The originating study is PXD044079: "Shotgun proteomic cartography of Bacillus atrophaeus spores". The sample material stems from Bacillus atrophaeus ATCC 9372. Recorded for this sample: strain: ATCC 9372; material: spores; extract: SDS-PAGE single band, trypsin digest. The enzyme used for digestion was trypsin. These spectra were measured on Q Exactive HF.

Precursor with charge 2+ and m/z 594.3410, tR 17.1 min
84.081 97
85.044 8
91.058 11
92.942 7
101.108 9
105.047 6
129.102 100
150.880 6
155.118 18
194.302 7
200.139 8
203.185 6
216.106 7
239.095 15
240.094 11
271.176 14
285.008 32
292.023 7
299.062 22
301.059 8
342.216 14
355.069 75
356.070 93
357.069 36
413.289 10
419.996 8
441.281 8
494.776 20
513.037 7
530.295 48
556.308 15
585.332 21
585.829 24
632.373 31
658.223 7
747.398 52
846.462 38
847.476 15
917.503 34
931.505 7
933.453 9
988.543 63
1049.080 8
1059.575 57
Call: KAAAVDSLREK
Certainty: 99%
Modified residues: none
Theoretical neutral mass: 1186.6670 Da
Error: +0.4 ppm
Explained intensity: 60%
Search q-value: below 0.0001
Protein match: DNA polymerase I (polA, A0ABN3ZCW4)
Species: Bacillus atrophaeus
Measured neutral mass: 1186.667 Da
Residues whose order the peaks leave open: S7-K11
Fragment annotation: 129.102 (y1-H2O); 84.081 (imm K-NH3); 988.543 (y9); 1059.575 (y10); 747.398 (y6); 530.295 (y10^2); 846.462 (y7); 917.503 (y8); 632.373 (y5); 585.829 (p-NH3^2); 585.332 (p-H2O^2); 494.776 (y9^2); 556.308 (b6); 271.176 (b3); 342.216 (b4); 413.289 (a5); 101.108 (a1); 200.139 (b2); 441.281 (b5)